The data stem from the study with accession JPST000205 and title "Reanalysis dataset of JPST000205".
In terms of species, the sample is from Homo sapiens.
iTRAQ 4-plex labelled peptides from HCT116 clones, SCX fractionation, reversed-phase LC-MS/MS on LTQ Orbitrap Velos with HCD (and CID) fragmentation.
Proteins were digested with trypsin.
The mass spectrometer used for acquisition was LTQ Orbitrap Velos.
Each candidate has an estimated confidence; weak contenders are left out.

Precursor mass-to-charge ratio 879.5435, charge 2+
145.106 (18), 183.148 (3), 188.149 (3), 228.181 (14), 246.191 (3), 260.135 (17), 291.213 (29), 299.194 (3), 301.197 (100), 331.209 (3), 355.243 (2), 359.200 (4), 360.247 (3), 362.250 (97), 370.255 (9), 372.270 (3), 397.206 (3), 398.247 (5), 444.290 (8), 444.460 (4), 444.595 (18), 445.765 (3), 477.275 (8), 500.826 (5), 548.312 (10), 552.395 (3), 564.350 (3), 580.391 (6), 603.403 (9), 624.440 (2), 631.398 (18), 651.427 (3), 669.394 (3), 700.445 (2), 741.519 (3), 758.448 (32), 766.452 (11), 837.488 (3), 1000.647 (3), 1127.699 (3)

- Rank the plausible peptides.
  [iTRAQ4plex]-DVK[iTRAQ4plex]PK[iTRAQ4plex]PIADAK[iTRAQ4plex]
Certainty: 0.90

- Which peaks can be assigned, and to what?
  [(260.14, "b(1)"), (291.21, "y(1)"), (331.21, "a(2)"), (359.20, "b(2)"), (362.25, "y(2)"), (370.26, "internal K[iTRAQ4plex]P"), (372.27, "internal VK[iTRAQ4plex]"), (397.21, "internal PIAD"), (477.28, "y(3)"), (500.83, "b(5)++"), (548.31, "y(4)"), (564.35, "y(8)++"), (580.39, "internal PK[iTRAQ4plex]PI"), (603.40, "a(3)"), (631.40, "b(3)"), (651.43, "internal PK[iTRAQ4plex]PIA"), (700.45, "y(9)++"), (741.52, "internal VK[iTRAQ4plex]PK[iTRAQ4plex]"), (758.45, "y(6)"), (766.45, "internal PK[iTRAQ4plex]PIAD"), (1000.65, "b(5)"), (1127.70, "y(8)")]

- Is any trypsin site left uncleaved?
  There are none.

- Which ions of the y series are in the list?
  y1, y2, y3, y4, y6, y8 and y9.

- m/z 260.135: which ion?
  Identity of m/z 260.135: b(1) - the first residue (D), charge 1+.